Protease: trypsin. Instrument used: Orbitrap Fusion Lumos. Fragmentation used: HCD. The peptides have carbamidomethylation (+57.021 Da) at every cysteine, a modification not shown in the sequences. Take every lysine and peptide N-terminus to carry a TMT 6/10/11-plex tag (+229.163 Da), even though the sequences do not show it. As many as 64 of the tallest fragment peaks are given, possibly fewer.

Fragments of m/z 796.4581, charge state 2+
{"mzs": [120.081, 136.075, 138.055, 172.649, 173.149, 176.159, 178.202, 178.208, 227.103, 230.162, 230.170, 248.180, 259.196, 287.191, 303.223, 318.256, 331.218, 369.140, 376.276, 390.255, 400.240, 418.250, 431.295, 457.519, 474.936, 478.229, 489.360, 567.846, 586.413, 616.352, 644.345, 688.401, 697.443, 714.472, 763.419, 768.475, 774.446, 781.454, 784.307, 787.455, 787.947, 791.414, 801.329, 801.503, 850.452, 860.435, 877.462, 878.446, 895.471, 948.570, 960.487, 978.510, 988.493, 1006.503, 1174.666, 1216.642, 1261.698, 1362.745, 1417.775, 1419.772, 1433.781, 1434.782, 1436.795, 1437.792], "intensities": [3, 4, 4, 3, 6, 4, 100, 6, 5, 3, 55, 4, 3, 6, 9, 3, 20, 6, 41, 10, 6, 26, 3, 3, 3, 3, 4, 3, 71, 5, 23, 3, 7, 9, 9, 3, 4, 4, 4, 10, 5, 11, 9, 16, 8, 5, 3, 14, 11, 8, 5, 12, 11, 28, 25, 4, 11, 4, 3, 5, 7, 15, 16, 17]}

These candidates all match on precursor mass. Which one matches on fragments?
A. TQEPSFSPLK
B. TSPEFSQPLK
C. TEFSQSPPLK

Select B (TSPEFSQPLK). The b and y ions that match come to 7 for A, 15 for B and 7 for C.

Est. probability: 99%
Ions assigned: 120.081 imm. F | 227.103 int PE | 230.170 tag ion | 303.223 a1 | 331.218 b1 | 376.276 y1 | 390.255 a2 | 400.240 b2-H2O | 418.250 b2 | 489.360 y2 | 586.413 y3 | 616.352 a4 | 644.345 b4 | 697.443 y4-NH3 | 714.472 y4 | 763.419 a5 | 787.455 parent-H2O^2+ | 787.947 parent-NH3^2+ | 791.414 b5 | 801.503 y5 | 850.452 a6 | 860.435 b6-H2O | 878.446 b6 | 948.570 y6 | 978.510 a7 | 988.493 b7-H2O | 1006.503 b7 | 1174.666 y8 | 1216.642 b9 | 1261.698 y9